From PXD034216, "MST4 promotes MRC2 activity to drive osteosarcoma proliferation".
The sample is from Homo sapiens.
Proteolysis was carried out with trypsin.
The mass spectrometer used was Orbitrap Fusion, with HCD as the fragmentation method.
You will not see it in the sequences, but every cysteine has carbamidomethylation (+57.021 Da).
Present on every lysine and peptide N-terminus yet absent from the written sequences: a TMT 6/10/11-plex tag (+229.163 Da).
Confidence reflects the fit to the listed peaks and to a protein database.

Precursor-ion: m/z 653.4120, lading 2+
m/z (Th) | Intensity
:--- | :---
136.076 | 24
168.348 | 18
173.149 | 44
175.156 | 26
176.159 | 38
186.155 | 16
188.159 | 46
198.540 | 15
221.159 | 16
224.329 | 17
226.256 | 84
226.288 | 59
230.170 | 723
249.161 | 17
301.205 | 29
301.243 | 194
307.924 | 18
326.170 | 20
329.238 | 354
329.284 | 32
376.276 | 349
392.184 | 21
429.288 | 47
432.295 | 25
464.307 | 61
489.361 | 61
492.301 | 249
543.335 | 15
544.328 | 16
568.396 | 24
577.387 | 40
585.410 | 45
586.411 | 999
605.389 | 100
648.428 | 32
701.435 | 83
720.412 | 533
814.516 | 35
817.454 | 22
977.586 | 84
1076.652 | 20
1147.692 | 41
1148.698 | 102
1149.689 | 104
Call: VYIDPLK
Confidence: very strong
Modified residues: only the fixed ones
Elemental formula: C57[13C]8H106N10[15N]2O15
Monoisotopic mass: 1304.8110 Da
Protein: Procollagen-lysine,2-oxoglutarate 5-dioxygenase 2 (PLOD2, O00469)
Taxon: Homo sapiens
Residues the ladder does not order: none
Fragment annotation: 136.076 -> immonium Y; 230.170 -> tag ion; 301.243 -> a1; 326.170 -> internal IDP; 329.238 -> b1; 376.276 -> y1; 392.184 -> internal YID; 464.307 -> a2; 489.361 -> y2; 492.301 -> b2; 577.387 -> a3; 586.411 -> y3; 605.389 -> b3; 701.435 -> y4; 720.412 -> b4; 814.516 -> y5; 977.586 -> y6